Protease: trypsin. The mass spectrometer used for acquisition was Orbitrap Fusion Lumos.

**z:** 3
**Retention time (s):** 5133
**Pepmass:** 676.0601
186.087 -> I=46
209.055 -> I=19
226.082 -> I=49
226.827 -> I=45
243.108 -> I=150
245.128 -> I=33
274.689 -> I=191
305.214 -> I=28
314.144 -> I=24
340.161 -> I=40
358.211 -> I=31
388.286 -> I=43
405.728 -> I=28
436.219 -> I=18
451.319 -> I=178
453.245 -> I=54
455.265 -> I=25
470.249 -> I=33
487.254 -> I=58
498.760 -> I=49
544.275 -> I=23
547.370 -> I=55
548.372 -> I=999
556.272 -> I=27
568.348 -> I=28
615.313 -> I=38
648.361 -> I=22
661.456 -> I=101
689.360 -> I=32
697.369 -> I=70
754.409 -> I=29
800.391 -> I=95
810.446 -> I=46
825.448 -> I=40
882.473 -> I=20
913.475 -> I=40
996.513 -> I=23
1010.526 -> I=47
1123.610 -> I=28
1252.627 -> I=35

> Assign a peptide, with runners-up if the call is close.
NQPLPFLEGAGQIIPK[TMTpro], 99%

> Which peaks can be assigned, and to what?
y1 at 451.319, y2 at 548.372, y2++ at 274.689, y3 at 661.456, b2 at 243.108, b3 at 340.161, b4 at 453.245, b6 at 697.369, b7 at 810.446, b9 at 996.513, b12 at 1252.627, b2-NH3 at 226.082, b4-NH3 at 436.219, int. GQ at 186.087, int. PF at 245.128, int. GAGQ at 314.144, int. LPF at 358.211, int. PLPF at 455.265, int. PFLE at 487.254, int. PFLEG at 544.275, int. PLPFL at 568.348, int. PFLEGA at 615.313, intact tag at 305.214

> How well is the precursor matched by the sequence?
Compared with the calculated m/z (676.0601), the error amounts to +0.1 ppm.

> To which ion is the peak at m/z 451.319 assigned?
The identity of the m/z 451.319 peak is y1: the last residue (K), charge 1+.

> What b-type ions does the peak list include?
b2, b3, b4, b6, b7, b9 and b12.